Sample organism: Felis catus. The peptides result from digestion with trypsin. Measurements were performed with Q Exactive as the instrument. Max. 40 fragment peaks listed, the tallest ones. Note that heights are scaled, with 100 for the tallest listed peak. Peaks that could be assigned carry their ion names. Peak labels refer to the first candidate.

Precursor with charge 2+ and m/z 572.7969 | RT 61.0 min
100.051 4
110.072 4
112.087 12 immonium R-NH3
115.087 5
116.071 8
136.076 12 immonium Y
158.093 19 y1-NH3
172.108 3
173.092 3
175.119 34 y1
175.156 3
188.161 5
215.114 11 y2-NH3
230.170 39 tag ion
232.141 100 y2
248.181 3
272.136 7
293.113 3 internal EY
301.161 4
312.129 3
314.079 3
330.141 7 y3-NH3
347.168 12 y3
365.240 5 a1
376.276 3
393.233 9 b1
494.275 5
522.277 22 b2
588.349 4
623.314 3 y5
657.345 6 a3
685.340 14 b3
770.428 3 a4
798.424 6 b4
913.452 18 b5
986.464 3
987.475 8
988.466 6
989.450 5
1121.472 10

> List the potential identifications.
(+229.16)-YEYLN(+0.98)GR - 99%

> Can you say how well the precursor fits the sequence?
The calculated value is m/z 572.7954, and the resulting error is +2.5 ppm.

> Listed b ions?
b1, b2, b3, b4 and b5.